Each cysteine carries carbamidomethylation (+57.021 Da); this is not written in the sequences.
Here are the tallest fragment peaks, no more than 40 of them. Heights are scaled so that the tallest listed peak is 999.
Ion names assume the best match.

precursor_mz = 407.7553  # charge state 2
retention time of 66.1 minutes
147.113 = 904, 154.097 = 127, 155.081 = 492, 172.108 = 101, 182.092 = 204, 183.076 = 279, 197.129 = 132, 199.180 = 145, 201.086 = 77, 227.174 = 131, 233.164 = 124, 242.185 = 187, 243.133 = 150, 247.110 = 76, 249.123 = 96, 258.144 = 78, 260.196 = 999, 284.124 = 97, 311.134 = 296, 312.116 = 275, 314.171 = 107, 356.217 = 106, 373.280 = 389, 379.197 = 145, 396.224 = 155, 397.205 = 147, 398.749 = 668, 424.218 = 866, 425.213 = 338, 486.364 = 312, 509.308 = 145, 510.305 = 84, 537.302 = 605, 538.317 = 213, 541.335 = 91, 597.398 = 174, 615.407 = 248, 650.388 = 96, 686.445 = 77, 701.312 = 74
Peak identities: 147.113 [y1 +K] | 260.196 [y2 +L] | 373.280 [y3 +I] | 486.364 [y4 +L] | 615.407 [y5 +E] | 686.445 [y6 +A] | 242.185 [y2-H2O] | 597.398 [y5-H2O] | 182.092 [b2-H2O] | 183.076 [b2-NH3] | 311.134 [b3-H2O] | 312.116 [b3-NH3] | 424.218 [b4-H2O] | 537.302 [b5-H2O] | 650.388 [b6-H2O] | 172.108 [a2] | 398.749 [precursor-H2O 2+] | 199.180 [internal LI-CO] | 201.086 [internal AE] | 227.174 [internal LI] | 243.133 [internal EL] | 314.171 [internal AEL] | 356.217 [internal ELI]
Top candidate: QAELILK
Certainty: 0.99
PTMs: none
Formula: C37H67N9O11
Calculated monoisotopic mass: 813.4960 Da
Error: +0.1 ppm
Share of listed intensity explained: 74%
Bond coverage: 6 of 6
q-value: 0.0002
Source protein: Hydrolase (B9G79_16270, A0A1Z3NC06)
Species: Bdellovibrio bacteriovorus
Observed mass: 813.496 Da
Order taken from the database: none

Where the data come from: Experimental condition: organism: Bdellovibrio bacteriovorus; material: cells; extract: whole cell extract; method: Q Exactive, HCD, 120 min gradient. For digestion, trypsin was used. MS2 fragmentation method: HCD.